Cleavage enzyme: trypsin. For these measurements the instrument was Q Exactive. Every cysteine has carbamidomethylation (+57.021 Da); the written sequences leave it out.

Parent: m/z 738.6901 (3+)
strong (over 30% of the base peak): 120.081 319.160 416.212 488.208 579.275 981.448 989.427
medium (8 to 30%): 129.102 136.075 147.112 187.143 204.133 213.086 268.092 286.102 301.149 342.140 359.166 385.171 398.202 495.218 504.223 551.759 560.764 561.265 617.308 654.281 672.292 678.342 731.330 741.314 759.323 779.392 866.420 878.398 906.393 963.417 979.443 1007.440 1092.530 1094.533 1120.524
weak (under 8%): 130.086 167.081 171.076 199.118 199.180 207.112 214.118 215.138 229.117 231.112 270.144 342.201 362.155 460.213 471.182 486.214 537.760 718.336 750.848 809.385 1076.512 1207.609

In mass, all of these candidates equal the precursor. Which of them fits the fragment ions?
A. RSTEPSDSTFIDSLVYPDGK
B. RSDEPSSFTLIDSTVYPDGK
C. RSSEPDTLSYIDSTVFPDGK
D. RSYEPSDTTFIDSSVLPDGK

Chosen: B (RSDEPSSFTLIDSTVYPDGK). Matched ions (b and y): 6 for A, 22 for B, 6 for C and 4 for D.

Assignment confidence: 99%
Assignments:
416.212  y4
120.081  immonium F
981.448  y9
488.208  b4
579.275  y5
319.160  y3
989.427  b9-H2O
204.133  y2
1007.440  b9
759.323  b7
1094.533  y10
1120.524  b10
495.218  b9-H2O++
359.166  b3
551.759  b10-H2O++
504.223  b9++
906.393  b8
136.075  immonium Y
741.314  b7-H2O
398.202  y4-H2O
678.342  y6
561.265  y5-H2O
1092.530  a10
129.102  y1-H2O
878.398  a8
866.420  y8
672.292  b6
779.392  y7
187.143  int(TL-CO)
731.330  a7
560.764  b10++
617.308  b11++
147.112  y1
654.281  b6-H2O
301.149  y3-H2O
979.443  a9
342.140  b3-NH3
213.086  int(PD)
460.213  a4
130.086  y1-NH3
215.138  int(TL)
229.117  int(ID)
718.336  b13++
1207.609  y11
342.201  int(LID)
809.385  b15-H2O++
471.182  b4-NH3
1076.512  y10-H2O